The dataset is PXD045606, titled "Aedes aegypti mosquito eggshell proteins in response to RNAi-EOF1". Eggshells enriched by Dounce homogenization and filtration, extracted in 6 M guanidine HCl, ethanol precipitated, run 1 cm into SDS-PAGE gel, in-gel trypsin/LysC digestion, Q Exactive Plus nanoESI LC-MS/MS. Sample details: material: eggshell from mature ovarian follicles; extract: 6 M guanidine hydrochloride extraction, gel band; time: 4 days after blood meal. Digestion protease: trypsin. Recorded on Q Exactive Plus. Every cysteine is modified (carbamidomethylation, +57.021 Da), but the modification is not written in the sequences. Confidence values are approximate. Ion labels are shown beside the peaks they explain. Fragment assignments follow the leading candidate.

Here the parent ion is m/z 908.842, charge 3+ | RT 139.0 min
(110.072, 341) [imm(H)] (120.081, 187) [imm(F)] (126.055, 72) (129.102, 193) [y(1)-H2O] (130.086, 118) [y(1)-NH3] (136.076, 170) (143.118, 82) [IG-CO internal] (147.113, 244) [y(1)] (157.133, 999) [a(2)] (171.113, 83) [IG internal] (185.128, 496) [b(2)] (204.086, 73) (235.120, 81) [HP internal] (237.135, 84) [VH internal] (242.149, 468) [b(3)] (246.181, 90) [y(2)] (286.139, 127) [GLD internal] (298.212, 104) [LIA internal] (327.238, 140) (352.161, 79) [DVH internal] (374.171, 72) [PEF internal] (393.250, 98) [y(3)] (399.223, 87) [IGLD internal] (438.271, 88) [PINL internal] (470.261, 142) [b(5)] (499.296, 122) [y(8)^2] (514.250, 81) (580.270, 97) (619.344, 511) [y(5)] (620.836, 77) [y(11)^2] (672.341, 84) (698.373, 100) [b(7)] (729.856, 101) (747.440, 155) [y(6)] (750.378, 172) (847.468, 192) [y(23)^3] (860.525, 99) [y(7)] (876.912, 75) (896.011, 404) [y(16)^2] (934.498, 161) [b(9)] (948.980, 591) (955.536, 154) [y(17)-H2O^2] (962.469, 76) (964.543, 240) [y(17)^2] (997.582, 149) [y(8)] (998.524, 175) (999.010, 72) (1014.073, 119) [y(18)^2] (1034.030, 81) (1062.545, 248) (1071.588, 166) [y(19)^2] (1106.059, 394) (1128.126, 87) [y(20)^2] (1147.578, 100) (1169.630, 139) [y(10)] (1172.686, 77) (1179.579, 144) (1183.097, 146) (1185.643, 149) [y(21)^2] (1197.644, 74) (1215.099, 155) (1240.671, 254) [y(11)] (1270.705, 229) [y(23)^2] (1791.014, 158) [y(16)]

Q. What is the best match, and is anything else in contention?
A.
1. AIGLDLDVHPINLIAGDHLKPEFVK, 99%